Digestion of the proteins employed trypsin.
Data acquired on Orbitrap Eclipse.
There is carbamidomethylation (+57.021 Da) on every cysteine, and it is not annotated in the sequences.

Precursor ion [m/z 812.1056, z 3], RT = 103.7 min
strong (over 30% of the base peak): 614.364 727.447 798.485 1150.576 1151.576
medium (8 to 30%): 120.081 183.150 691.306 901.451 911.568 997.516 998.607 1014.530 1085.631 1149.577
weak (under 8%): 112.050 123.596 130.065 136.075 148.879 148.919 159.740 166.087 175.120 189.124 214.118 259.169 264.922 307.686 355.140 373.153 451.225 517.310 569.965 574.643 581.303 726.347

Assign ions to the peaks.
  175.120 y1 +R
  517.310 y5
  614.364 y6 +P
  307.686 y6++
  727.447 y7 +L
  798.485 y8 +A
  911.568 y9 +L
  998.607 y10 +S
  1085.631 y11 +S
  214.118 b2 +VN
  691.306 b7
  901.451 b9 +PI
  1014.530 b10 +I
  120.081 Imm-F

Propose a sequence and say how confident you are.
  VNSSGVM[Oxidation]PIIFSTSSLALPGTLAR (confidence 99%)

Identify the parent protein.
Preprotein translocase subunit SECY, chloroplastic (SECY, Q9XQU4, Pisum sativum), residues 358 to 381 (other genes whose proteins hold it: 1).

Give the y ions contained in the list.
y1, y5, y6, y7, y8, y9, y10 and y11.

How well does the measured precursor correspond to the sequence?
The m/z calculates to 812.1052, so the error is +0.5 ppm.

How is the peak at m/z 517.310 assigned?
m/z 517.310, ion y5, the last 5 residues (GTLAR), charge 1+.